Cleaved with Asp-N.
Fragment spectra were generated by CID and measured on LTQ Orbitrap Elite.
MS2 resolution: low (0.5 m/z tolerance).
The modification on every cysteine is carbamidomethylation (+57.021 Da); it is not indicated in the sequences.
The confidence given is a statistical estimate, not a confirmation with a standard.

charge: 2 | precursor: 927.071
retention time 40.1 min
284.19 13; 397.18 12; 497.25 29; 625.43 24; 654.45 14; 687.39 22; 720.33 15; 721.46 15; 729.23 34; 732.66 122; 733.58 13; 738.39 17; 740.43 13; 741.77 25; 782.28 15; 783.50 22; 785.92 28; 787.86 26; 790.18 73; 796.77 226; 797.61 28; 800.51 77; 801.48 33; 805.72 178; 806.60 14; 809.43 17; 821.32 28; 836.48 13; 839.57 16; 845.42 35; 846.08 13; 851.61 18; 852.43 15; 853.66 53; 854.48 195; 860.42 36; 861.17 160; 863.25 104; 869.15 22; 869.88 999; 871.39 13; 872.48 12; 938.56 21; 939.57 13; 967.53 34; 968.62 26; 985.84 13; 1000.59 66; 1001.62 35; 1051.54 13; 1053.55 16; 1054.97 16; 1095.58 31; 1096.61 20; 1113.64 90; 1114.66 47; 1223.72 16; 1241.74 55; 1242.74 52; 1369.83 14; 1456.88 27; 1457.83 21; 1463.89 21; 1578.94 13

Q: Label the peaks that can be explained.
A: 687.39 y5, 800.51 y6, 1000.59 y8, 1113.64 y9, 1241.74 y10, 1456.88 y12, 729.23 y12 2+, 869.88 y15 2+, 397.18 b4, 740.43 b7, 853.66 b8, 1053.55 b10, 1578.94 b14, 854.48 b15 2+, 783.50 y6-NH3, 1095.58 y9-H2O, 801.48 y6 M+1, 1001.62 y8 M+1, 1114.66 y9 M+1, 1242.74 y10 M+1, 1457.83 y12 M+1

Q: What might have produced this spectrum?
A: DPAISKKLAEIRQKKK
Assignment confidence: very high, 99%
Other possibilities: nothing close

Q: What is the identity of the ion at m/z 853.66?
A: You are looking at b8 at m/z 853.66, which corresponds to the first 8 residues (DPAISKKL), charge 1+.